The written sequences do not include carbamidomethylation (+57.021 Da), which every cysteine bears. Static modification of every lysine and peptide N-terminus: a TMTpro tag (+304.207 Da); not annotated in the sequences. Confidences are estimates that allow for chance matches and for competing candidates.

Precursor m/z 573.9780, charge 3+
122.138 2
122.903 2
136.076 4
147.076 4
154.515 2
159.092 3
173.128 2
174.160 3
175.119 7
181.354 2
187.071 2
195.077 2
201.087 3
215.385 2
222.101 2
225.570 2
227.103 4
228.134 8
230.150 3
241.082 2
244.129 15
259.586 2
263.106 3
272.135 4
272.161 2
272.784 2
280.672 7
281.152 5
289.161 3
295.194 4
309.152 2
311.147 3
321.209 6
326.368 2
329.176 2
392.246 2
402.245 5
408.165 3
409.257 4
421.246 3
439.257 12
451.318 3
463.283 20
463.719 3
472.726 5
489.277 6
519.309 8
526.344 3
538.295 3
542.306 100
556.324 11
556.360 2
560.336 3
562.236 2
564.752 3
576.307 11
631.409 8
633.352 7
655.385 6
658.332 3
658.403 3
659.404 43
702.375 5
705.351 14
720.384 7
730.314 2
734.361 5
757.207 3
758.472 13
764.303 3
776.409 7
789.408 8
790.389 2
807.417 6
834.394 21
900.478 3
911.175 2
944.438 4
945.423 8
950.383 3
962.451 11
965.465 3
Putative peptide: SAPVVQEESSINR
Est. probability: 0.99
Theoretical neutral mass: 1718.9124 Da; Mass error: -0.1 ppm; Cleavages seen: 12 of 12; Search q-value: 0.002; Protein match: PHD finger protein 24 (Phf24, Q80TL4); Precursor neutral mass: 1718.912 Da
Labelled peaks: 175.119 (y1 +R); 289.161 (y2 +N); 402.245 (y3 +I); 489.277 (y4 +S); 576.307 (y5 +S); 705.351 (y6 +E); 834.394 (y7 +E); 962.451 (y8 +Q); 392.246 (b1 +S); 463.283 (b2 +A); 560.336 (b3 +P); 659.404 (b4 +V); 758.472 (b5 +V); 272.135 (y2-NH3); 944.438 (y8-H2O); 945.423 (y8-NH3); 472.726 (y8-H2O^2); 631.409 (a4)

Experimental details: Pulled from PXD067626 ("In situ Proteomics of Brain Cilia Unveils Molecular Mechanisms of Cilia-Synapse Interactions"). This sample is of Mus musculus origin. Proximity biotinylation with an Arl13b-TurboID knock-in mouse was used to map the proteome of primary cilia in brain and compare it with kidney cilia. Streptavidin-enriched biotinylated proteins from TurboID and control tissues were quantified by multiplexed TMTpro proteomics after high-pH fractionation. The protein sample was treated with trypsin for digestion. Ion dissociation was performed by HCD.